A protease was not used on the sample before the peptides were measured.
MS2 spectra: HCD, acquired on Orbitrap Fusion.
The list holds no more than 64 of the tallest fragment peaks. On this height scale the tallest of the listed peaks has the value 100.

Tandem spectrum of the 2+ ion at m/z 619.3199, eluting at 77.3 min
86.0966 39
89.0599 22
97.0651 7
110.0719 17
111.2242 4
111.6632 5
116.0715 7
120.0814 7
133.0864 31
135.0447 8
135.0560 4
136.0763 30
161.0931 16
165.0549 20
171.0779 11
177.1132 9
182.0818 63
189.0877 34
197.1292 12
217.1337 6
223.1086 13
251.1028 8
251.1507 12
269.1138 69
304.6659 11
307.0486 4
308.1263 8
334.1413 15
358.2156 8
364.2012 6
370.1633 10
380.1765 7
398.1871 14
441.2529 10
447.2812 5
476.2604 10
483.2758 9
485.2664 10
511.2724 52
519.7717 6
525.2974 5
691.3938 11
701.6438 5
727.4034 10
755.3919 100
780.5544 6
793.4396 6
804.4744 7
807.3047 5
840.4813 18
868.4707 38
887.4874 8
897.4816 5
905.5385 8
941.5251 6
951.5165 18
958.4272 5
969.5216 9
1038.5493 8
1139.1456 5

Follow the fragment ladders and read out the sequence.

The neutral mass calculated from the precursor m/z 619.3199 and charge 2+ is 1236.625 Da.

y series (read from the C-terminus; start 19.018, water plus a proton):
y1 182.0818: +163.0640 = Y
y2 269.1138: +87.0320 = S
y3 370.1633: +101.0495 = T
Delta mass, final y ion to intact peptide (MH+): 867.47 = unidentified residues

The b-ion series, read from the N-terminus, with a start of 1.007 (one proton):
b2 251.1507: +250.1434 = perhaps H + L/I (order unknown)
b3 398.1871: +147.0364 = M(+15.99)
b4 511.2724: +113.0853 = L/I
b6 755.3919: +244.1195 = perhaps F + P, or L/I + M (order unknown)
b7 868.4707: +113.0788 = L/I
b8 969.5216: +101.0509 = T
Whole peptide (MH+, less water) minus the last b ion: 250.10 = perhaps S + Y (order unknown)

These singly charged ions give only part of the sequence: [gap 250.1434]M(+15.99)L[gap 244.1195]LTSY. Mass does not tell L from I, so L stands for either.

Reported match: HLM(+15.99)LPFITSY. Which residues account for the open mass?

The gap of 250.1434 is HL, calculated 250.143.
The gap of 244.1195 is PF, calculated 244.121.
Total: 1236.621 Da calculated, 1236.625 Da from the precursor.

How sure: near certain, 99%
Ions assigned:
86.0966: immonium L/I
110.0719: immonium H
120.0814: immonium F
136.0763: immonium Y
161.0931: TS-CO internal
171.0779: TS-H2O internal
182.0818: y1
189.0877: TS internal
251.1028: y2-H2O
251.1507: b2
269.1138: y2
304.6659: b5++
358.2156: LPF internal
370.1633: y3
380.1765: b3-H2O
398.1871: b3
476.2604: b8-H2O++
483.2758: a4
485.2664: b8++
511.2724: b4
519.7717: b9-H2O++
691.3938: b6-CH4SO
727.4034: a6
755.3919: b6
804.4744: b7-CH4SO
840.4813: a7
868.4707: b7
941.5251: a8
951.5165: b8-H2O
969.5216: b8
1038.5493: b9-H2O